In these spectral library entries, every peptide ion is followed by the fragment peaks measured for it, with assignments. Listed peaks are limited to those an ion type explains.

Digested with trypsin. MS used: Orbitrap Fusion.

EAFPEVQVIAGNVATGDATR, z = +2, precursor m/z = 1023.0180
MZ:172.0712, ab:10, assignment:int(GN)
MZ:173.0927, ab:3, assignment:a2
MZ:175.1187, ab:3, assignment:y1
MZ:183.0763, ab:4, assignment:b2-H2O
MZ:199.1075, ab:6, assignment:int(PE-CO)
MZ:200.1386, ab:2, assignment:int(VQ-CO)
MZ:201.0862, ab:11, assignment:b2
MZ:227.1021, ab:26, assignment:int(PE)
MZ:228.1341, ab:3, assignment:int(VQ)
MZ:245.1286, ab:3, assignment:int(FP)
MZ:276.1653, ab:3, assignment:y2
MZ:326.1703, ab:30, assignment:int(PEV)
MZ:347.2031, ab:15, assignment:y3
MZ:348.1553, ab:7, assignment:b3
MZ:357.1743, ab:3, assignment:int(EVQ)
MZ:374.1690, ab:6, assignment:int(FPE)
MZ:454.2292, ab:26, assignment:int(PEVQ)
MZ:473.2426, ab:3, assignment:int(FPEV)
MZ:519.2526, ab:13, assignment:y5
MZ:553.2970, ab:24, assignment:int(PEVQV)
MZ:556.2415, ab:10, assignment:b5-H2O
MZ:574.2505, ab:5, assignment:b5
MZ:620.3003, ab:13, assignment:y6
MZ:655.3109, ab:9, assignment:b6-H2O
MZ:666.3807, ab:13, assignment:int(PEVQVI)
MZ:673.3199, ab:14, assignment:b6
MZ:674.3132, ab:4, assignment:y7-NH3
MZ:691.3372, ab:30, assignment:y7
MZ:783.3657, ab:3, assignment:b7-H2O
MZ:790.4042, ab:13, assignment:y8
MZ:801.3779, ab:9, assignment:b7
MZ:840.9359, ab:7, assignment:y17-NH3²⁺
MZ:849.4446, ab:47, assignment:y17²⁺
MZ:882.4370, ab:9, assignment:b8-H2O
MZ:883.4224, ab:4, assignment:b8-NH3
MZ:900.4453, ab:15, assignment:b8
MZ:904.4479, ab:14, assignment:y9
MZ:922.9780, ab:16, assignment:y18²⁺
MZ:961.4694, ab:80, assignment:y10
MZ:1015.4883, ab:4, assignment:y11-NH3
MZ:1032.5063, ab:99, assignment:y11
MZ:1145.5905, ab:100, assignment:y12
MZ:1244.6595, ab:47, assignment:y13
MZ:1355.6951, ab:10, assignment:y14-NH3
MZ:1372.7167, ab:49, assignment:y14
MZ:1471.7811, ab:14, assignment:y15
MZ:1697.8689, ab:10, assignment:y17
Posterior probability: 0.99

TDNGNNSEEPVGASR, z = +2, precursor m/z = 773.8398
MZ:217.0807, ab:10, assignment:b2
MZ:262.1507, ab:18, assignment:y2
MZ:333.1876, ab:15, assignment:y3
MZ:390.2087, ab:50, assignment:y4
MZ:586.3300, ab:100, assignment:y6
MZ:715.3708, ab:35, assignment:y7
MZ:844.4127, ab:38, assignment:y8
MZ:931.4435, ab:41, assignment:y9
MZ:1045.4866, ab:25, assignment:y10
Posterior probability: 0.99

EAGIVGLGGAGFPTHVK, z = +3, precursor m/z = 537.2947
MZ:143.1173, ab:43, assignment:int(GI-CO)
MZ:147.1126, ab:7, assignment:y1
MZ:171.1122, ab:8, assignment:int(GI)
MZ:173.0912, ab:14, assignment:a2
MZ:183.0759, ab:14, assignment:b2-H2O
MZ:201.0861, ab:6, assignment:b2
MZ:228.1342, ab:6, assignment:int(GLG)
MZ:243.1083, ab:5, assignment:int(GGAG)
MZ:246.1805, ab:8, assignment:y2
MZ:258.1078, ab:8, assignment:b3
MZ:270.1814, ab:4, assignment:int(GIV)
MZ:291.1736, ab:16, assignment:y5²⁺
MZ:327.2000, ab:7, assignment:int(GIVG)
MZ:336.1667, ab:5, assignment:int(PTH)
MZ:343.1976, ab:9, assignment:a4
MZ:353.1815, ab:42, assignment:b4-H2O
MZ:356.1913, ab:6, assignment:y6-NH3²⁺
MZ:371.1920, ab:4, assignment:b4
MZ:383.2402, ab:8, assignment:y3
MZ:435.2340, ab:8, assignment:int(PTHV)
MZ:452.2522, ab:10, assignment:b5-H2O
MZ:457.2464, ab:7, assignment:y9²⁺
MZ:476.7523, ab:4, assignment:y10-H2O²⁺
MZ:484.2856, ab:9, assignment:y4
MZ:485.7584, ab:28, assignment:y10²⁺
MZ:509.2735, ab:10, assignment:b6-H2O
MZ:527.2774, ab:5, assignment:b6
MZ:570.8120, ab:48, assignment:y12²⁺
MZ:581.3403, ab:100, assignment:y5
MZ:611.3398, ab:9, assignment:y13-H2O²⁺
MZ:620.3456, ab:44, assignment:y13²⁺
MZ:705.3912, ab:8, assignment:y15²⁺
MZ:728.4061, ab:14, assignment:y6
MZ:736.3926, ab:4, assignment:b9-H2O
MZ:754.4092, ab:4, assignment:b9
MZ:785.4296, ab:63, assignment:y7
MZ:856.4669, ab:16, assignment:y8
MZ:913.4880, ab:27, assignment:y9
MZ:970.5076, ab:68, assignment:y10
MZ:1140.6096, ab:9, assignment:y12
Posterior probability: 0.99